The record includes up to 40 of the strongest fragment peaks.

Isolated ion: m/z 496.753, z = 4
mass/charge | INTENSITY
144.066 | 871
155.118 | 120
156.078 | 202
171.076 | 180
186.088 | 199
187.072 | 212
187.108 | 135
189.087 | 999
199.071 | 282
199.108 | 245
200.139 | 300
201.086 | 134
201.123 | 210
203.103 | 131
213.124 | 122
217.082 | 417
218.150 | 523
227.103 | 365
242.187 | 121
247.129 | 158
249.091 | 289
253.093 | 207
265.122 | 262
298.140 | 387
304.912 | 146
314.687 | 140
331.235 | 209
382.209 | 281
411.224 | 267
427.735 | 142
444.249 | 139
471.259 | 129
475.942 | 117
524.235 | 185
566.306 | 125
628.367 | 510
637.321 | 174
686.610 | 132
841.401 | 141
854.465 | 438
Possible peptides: {"DTEDAKAAEAKPEPAEIKA": 0.90}
Intensity explained: 50%; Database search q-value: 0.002; Protein match: Uncharacterized protein (HERILL_LOCUS12798, A0A7R8YZB4); Protein positions: 229-247; Protein's organism: Hermetia illucens
Explained peaks:
  218.150 y2
  331.235 y3
  628.367 y6
  314.687 y6 2+
  854.465 y8
  427.735 y8 2+
  217.082 b2
  200.139 y2-H2O
  201.123 y2-NH3
  199.071 b2-H2O
  189.087 a2
  298.140 int(EPA)
  411.224 int(PAEI)
  524.235 int(PEPAE)
  637.321 int(PEPAEI)

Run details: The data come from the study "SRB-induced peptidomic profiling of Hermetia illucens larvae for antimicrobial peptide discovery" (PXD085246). Sampled organism(s): Hermetia illucens. The study looks for antimicrobial peptides that black soldier fly larvae make when challenged with the sulfate-reducing bacterium Desulfovibrio vulgaris. Fifth-instar larvae injected with D. vulgaris were compared with untreated control larvae by peptidomics, and upregulated peptides were screened as antimicrobial candidates. Sample details: material: whole larvae; time: fifth-instar larvae, 24 h after challenge; treatment: untreated control; extract: 8 M urea lysate, ultrafiltration filtrate (peptides). Undigested sample; no protease applied. Which instrument and fragmentation? Q Exactive HF-X and HCD.